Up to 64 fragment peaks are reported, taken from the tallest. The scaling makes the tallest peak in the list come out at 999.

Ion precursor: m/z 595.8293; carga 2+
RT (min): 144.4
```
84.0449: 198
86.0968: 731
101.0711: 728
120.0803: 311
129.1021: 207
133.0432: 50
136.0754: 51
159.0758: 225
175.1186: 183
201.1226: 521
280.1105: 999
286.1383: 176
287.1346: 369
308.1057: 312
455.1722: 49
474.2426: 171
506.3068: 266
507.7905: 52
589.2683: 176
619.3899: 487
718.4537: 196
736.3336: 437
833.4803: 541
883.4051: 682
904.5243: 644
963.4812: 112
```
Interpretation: TGQADVIFLAR
Conf.: very high, 99%
PTMs: none; Calculated mass: 1189.6455 Da; Explained intensity: 58%; Cleavages seen: 7 of 10; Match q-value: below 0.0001; From protein: Xenobiotic reductase (PP_1478, Q88MU0); Species: Pseudomonas putida; Order not fixed by the main ion series: T1-G2, F8-A10
Peak assignments:
  86.0968 imm. L/I
  101.0711 imm. Q
  904.5243 y8
  833.4803 y7
  619.3899 y5
  287.1346 b3
  120.0803 imm. F
  506.3068 y4
  159.0758 b2
  84.0449 imm. Q-NH3
  718.4537 y6
  175.1186 y1
  286.1383 internal-ADV
  507.7905 y9-H2O^2+

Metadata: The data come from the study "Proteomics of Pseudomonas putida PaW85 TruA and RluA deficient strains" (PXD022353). The analysed material came from Pseudomonas putida KT2440. Recorded for this sample: strain: PaW85 (KT2440 isogenic); material: whole cells; genotype: rluA deletion; medium: M9 glucose + casamino acids; time: mid-log phase. Proteins were cut into peptides with trypsin. Spectra from LTQ Orbitrap XL.